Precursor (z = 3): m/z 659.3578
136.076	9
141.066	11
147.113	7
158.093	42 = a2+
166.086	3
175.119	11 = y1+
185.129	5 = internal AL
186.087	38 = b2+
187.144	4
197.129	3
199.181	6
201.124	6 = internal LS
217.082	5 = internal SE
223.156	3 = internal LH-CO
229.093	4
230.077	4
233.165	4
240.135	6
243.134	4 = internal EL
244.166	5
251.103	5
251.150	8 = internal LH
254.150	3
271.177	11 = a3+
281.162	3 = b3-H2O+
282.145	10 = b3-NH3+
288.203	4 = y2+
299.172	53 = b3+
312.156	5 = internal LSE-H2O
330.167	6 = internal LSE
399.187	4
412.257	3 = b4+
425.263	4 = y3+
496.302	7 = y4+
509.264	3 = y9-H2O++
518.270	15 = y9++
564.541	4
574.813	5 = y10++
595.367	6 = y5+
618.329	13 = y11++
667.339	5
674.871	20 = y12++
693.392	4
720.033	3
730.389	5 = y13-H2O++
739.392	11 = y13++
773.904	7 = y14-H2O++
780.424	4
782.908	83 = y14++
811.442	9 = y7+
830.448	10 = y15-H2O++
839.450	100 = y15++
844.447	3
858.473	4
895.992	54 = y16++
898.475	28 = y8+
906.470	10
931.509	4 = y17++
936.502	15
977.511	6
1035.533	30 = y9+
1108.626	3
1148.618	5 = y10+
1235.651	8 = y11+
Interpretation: NALLSELSLHSSEVAHLR
Probability correct: 99%
Also possible: none found
Elemental formula: C85H142N26O28 | Monoisotopic mass: 1975.0487 Da | Precursor error: +1.5 ppm | Share of listed intensity explained: 82% | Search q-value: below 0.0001 | Stretches of unproven order: S12-E13

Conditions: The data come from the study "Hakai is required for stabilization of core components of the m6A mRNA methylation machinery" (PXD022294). Organism of origin: Drosophila melanogaster. Recorded for this sample: strain: S2R+; material: cells; genotype: control knockdown (lacZ dsRNA). The proteins underwent trypsin digestion. The measurements used Q Exactive Plus as the mass spectrometer and HCD for fragmentation.